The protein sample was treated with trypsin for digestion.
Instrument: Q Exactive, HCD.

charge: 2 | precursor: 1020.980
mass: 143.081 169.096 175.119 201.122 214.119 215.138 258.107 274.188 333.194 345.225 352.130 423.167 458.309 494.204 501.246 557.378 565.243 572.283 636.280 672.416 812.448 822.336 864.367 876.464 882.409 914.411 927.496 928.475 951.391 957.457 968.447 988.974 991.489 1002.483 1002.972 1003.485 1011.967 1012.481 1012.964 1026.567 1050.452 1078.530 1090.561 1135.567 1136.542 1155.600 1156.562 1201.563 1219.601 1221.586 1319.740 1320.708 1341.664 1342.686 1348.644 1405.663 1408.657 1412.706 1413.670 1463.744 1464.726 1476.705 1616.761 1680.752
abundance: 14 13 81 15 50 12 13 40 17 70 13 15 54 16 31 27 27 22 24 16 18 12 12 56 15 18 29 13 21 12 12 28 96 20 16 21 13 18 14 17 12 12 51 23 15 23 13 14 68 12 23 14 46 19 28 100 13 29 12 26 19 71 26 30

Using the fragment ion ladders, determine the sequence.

At charge 2+, a precursor m/z of 1020.980 gives a neutral mass of 2039.945 Da.

We read the y series from the C-terminus, starting from water plus a proton (19.018):
y1 175.119: +156.101 = R
y2 274.188: +99.069 = V
y3 345.225: +71.037 = A
y4 458.309: +113.084 = L/I
y5 557.378: +99.069 = V
y ion 876.464: +319.086 = an unassigned stretch
y ion 991.489: +115.025 = D
y ion 1090.561: +99.072 = V
y ion 1219.601: +129.040 = E
y ion 1348.644: +129.043 = E
y ion 1405.663: +57.019 = G
y ion 1476.705: +71.042 = A
y ion 1680.752: +204.047 = a gap consistent with G + M(+15.99)
Remainder from the last y ion to MH+: 360.20 = an unassigned stretch

Reading the b ions from the N-terminus, with a proton (1.007) as the start:
b2 143.081: +142.074 = perhaps A + A
b3 214.119: +71.038 = A
b ion 565.243: +351.124 = an unassigned stretch
b ion 636.280: +71.037 = A
b ion 822.336: +186.056 = a gap consistent with A + D, or E + G
b ion 951.391: +129.055 = E
b ion 1050.452: +99.061 = V

Given the precursor mass, the b ion at 214.119 and the y ion at 1680.752 break bonds that are 147.09 apart: F

These steps get as far as [142.074]AF[204.047]AGEEVD[319.086]VLAVR, leaving the gaps open. Leu and Ile weigh the same, so both are written L.

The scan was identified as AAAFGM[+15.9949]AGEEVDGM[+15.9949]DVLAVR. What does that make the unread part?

The gap of 142.074 is AA, calculated 142.074.
The gap of 204.047 is GM[+15.9949], calculated 204.057.
The gap of 319.086 is GM[+15.9949]D, calculated 319.084.
Whole peptide: calculated 2039.929 Da, measured 2039.945.

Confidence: 0.99
Matched peaks:
m/z 175.119: y1
m/z 274.188: y2
m/z 345.225: y3
m/z 458.309: y4
m/z 557.378: y5
m/z 876.464: y8
m/z 991.489: y9
m/z 1090.561: y10
m/z 1219.601: y11
m/z 1348.644: y12
m/z 1405.663: y13
m/z 1476.705: y14
m/z 1680.752: y16
m/z 914.411: y17(2+)
m/z 143.081: b2
m/z 214.119: b3
m/z 565.243: b6
m/z 636.280: b7
m/z 822.336: b9
m/z 951.391: b10
m/z 1050.452: b11
m/z 927.496: y9-CH4SO
m/z 1155.600: y11-CH4SO
m/z 1341.664: y13-CH4SO
m/z 1412.706: y14-CH4SO
m/z 1616.761: y16-CH4SO
m/z 501.246: b6-CH4SO
m/z 572.283: b7-CH4SO
m/z 988.974: parent-CH4SO(2+)
m/z 1011.967: parent-H2O(2+)
m/z 258.107: int(AGE)
m/z 352.130: int(FGM[+15.9949])
m/z 423.167: int(AFGM[+15.9949])